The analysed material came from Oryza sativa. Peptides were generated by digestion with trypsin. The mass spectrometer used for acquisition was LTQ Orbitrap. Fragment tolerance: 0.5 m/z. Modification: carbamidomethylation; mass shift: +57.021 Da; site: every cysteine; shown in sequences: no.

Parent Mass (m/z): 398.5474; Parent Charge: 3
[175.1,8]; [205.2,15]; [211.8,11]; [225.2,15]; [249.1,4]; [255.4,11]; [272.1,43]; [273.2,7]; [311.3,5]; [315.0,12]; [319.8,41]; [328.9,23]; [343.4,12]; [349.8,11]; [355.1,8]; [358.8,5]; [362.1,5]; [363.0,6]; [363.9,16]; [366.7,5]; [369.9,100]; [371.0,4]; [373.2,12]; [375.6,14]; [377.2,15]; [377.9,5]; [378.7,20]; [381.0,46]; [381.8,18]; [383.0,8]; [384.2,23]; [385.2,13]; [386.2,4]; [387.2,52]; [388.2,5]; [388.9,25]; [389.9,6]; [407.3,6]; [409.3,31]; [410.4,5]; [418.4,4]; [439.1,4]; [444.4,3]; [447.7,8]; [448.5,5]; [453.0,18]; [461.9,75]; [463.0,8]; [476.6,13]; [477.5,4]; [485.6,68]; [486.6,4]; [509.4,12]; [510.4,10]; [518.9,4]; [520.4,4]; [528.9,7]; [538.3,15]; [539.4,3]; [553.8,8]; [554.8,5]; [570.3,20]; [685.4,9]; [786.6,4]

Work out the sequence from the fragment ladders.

For the precursor at m/z 398.5474 in charge state 3+, the neutral mass is 1192.620 Da.

Take water plus a proton (19.018) as the start and read the y series from the C-terminus:
y1 175.1: +156.1 = R
y2 272.1: +97.0 = P
y3 409.3: +137.2 = H
y4 538.3: +129.0 = E
y5 685.4: +147.1 = F
Gap from the last y ion to MH+: 508.2 = a gap, not read here

Starting from a proton (1.007), the b series reads from the N-terminus:
b2 225.2: +224.2 = a mass that would fit H + S
b3 381.0: +155.8 = R
b4 509.4: +128.4 = K/Q

Putting the steps together: (224.2 Da)R(K/Q)FEHPR. This is not a full sequence.

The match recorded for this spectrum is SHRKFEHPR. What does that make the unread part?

- SH: calculated 224.091, observed 224.2
Whole peptide: calculated 1192.621 Da, measured 1192.620.

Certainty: secure
Fragment ions:
175.1,y1 +R
272.1,y2 +P
409.3,y3 +H
205.2,y3²⁺
538.3,y4 +E
685.4,y5 +F
343.4,y5²⁺
407.3,y6²⁺ +K
485.6,y7²⁺ +R
553.8,y8²⁺ +H
369.9,y8³⁺
225.2,b2 +SH
381.0,b3 +R
509.4,b4 +K
255.4,b4²⁺
328.9,b5²⁺ +F
461.9,b7²⁺ +EH
319.8,b5-H2O²⁺
384.2,b6-H2O²⁺
453.0,b7-H2O²⁺
410.4,y3 iso1
539.4,y4 iso1